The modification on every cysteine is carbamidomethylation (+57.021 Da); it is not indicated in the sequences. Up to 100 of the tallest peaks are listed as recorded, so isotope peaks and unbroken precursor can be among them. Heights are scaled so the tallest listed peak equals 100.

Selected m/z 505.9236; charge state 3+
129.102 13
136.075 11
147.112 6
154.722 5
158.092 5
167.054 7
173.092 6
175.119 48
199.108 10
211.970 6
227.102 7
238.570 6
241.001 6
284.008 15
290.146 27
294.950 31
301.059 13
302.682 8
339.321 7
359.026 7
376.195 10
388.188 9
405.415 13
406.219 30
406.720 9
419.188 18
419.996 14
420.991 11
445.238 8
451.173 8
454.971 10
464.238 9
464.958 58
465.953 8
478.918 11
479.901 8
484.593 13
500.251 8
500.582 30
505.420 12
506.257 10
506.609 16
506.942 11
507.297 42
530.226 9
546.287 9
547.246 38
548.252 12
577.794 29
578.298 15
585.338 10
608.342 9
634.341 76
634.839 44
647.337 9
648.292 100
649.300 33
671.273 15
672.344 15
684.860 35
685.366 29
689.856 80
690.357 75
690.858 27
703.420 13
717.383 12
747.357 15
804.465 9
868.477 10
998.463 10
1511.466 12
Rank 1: M[Oxidation]TLRPGPVTQEDR [very high]
PTMs: oxidation on M1; Monoisotopic mass: 1514.7511 Da; Intensity explained: 43%; Source protein: GON-4-like protein (GON4L, Q3T8J9); Position in protein: 134-146; Precursor neutral mass: 1514.749 Da; Order not fixed by the main ion series: R4-G6
Peak labels: 175.119 -> y1 | 290.146 -> y2 | 419.188 -> y3 | 547.246 -> y4 | 648.292 -> y5 | 747.357 -> y6 | 577.794 -> y10^2+ | 634.341 -> y11^2+ | 684.860 -> y12^2+ | 672.344 -> b6 | 868.477 -> b8 | 158.092 -> y1-NH3 | 530.226 -> y4-NH3 | 376.195 -> b7-H2O^2+ | 484.593 -> precursor-CH4SO^3+ | 500.251 -> precursor-NH3^3+ | 548.252 -> y4 13C | 578.298 -> y10^2+ 13C | 634.839 -> y11^2+ 13C | 649.300 -> y5 13C | 685.366 -> y12^2+ 13C

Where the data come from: Organism of origin: Homo sapiens. The peptides result from digestion with trypsin. Spectra were acquired by HCD fragmentation.